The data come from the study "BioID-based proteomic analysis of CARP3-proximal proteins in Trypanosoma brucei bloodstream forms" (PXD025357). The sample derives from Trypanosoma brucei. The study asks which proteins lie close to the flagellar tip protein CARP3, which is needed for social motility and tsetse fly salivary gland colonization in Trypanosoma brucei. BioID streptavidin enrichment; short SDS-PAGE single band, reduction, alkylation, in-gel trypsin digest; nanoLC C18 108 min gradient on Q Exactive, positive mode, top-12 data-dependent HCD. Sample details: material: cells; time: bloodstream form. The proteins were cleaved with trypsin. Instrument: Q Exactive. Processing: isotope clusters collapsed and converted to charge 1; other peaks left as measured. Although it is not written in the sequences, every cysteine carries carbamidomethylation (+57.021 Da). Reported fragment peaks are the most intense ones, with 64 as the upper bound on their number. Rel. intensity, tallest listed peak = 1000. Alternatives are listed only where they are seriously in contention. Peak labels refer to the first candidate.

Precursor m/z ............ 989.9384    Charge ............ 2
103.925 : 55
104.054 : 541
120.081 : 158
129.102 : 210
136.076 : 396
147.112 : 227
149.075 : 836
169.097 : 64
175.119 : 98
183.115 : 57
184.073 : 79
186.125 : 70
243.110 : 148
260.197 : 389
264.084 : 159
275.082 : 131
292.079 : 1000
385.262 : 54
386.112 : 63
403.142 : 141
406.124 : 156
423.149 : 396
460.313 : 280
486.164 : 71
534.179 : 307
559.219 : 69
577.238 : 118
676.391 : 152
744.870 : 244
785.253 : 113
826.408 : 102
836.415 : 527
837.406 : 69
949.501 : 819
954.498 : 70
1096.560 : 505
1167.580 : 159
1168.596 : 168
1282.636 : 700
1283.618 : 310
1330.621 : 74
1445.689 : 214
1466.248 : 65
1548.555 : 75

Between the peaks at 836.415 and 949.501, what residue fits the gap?
For a gap of 113.086, the match is leucine or isoleucine (L/I), with residue mass 113.084.

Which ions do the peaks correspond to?
147.112 y1 +K, 260.197 y2 +I, 460.313 y4 +SI, 676.391 y6 +SE, 836.415 y7 +C, 949.501 y8 +L, 1096.560 y9 +F, 1282.636 y11 +DA, 1445.689 y12 +Y, 292.079 b2 +MC, 406.124 b3 +N, 534.179 b4 +Q, 129.102 y1-H2O, 264.084 a2, 243.110 internal NQ, 275.082 internal CN, 403.142 internal CNQ, 104.054 immonium M, 120.081 immonium F, 136.076 immonium Y

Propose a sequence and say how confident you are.
1) MCNQYDAFLCSESIIK: high, 99%

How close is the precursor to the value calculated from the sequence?
Referenced to the computed m/z of 989.9390, the error is -0.6 ppm.

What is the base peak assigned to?
The peak at m/z 292.079 is b2: the first 2 residues (MC), charge 1+.